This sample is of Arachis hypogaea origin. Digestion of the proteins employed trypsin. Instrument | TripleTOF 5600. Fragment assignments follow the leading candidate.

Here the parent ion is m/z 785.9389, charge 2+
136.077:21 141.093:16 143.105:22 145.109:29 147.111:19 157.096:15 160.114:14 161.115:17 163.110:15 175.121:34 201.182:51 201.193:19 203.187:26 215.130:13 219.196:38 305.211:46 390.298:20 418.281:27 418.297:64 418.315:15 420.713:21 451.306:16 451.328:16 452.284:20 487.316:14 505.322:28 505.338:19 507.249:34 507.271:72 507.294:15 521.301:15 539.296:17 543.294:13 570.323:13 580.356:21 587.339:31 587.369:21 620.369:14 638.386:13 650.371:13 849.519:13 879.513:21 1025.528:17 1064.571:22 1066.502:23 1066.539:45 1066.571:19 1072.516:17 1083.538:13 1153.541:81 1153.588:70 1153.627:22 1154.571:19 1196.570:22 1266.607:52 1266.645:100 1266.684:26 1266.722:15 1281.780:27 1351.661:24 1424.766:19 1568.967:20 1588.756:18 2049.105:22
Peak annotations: 1153.541 [y10+], 507.271 [y4+], 418.297 [b1+], 1066.539 [y9+], 175.121 [y1+], 505.322 [b2+], 390.298 [a1+], 487.316 [b2-H2O+]
Possible identities:
  [iTRAQ8plex]-ISPISFDQGFR - 90%
Modifications: an iTRAQ 8-plex tag on the N-terminus | Theoretical neutral mass: 1569.8458 Da | Error: +11.1 ppm | Explained intensity: 21% | Measured neutral mass: 1569.863 Da